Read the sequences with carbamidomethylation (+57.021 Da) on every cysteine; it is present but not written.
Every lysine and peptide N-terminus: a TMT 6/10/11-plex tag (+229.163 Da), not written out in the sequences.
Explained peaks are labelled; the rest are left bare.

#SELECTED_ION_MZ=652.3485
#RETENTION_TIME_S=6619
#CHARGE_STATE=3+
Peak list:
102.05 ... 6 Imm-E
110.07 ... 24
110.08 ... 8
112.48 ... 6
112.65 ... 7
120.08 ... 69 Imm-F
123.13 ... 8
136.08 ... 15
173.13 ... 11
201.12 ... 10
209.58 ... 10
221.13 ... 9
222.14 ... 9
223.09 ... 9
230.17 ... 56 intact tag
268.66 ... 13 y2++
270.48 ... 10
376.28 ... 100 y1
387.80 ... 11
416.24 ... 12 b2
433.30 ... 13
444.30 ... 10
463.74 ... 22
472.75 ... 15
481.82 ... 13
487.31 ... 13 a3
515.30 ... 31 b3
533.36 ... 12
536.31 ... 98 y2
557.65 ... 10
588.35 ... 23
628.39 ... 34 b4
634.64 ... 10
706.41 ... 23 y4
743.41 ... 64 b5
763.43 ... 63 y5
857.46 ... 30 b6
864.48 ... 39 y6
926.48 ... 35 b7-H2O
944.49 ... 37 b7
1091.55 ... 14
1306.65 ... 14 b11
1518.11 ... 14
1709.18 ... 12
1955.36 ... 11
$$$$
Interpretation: GEVLDNSFTGGICK (99%)
PTMs: only the fixed ones
Chemical formula: C79[13C]8H141N19[15N]2O27S
Monoisotopic mass: 1954.0236 Da
Mass error: +0.1 ppm
Share of listed intensity explained: 69%
Bonds covered: 12 of 13
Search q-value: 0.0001
From protein: Complement component C6 (C6, A0ABI7YTL9)
Protein positions: 205-218
Protein's organism: Felis catus
Measured neutral mass: 1954.024 Da
Order taken from the database: G1-E2

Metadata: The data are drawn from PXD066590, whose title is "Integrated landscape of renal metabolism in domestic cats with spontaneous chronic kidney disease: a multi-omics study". The sample was sourced from Felis catus. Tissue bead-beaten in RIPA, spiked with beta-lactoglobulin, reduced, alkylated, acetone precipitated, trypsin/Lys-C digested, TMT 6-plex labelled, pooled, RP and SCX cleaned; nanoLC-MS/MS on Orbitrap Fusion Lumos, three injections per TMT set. Conditions of this sample: material: kidney medulla. Cleavage enzyme: trypsin. The instrument was Orbitrap Fusion Lumos.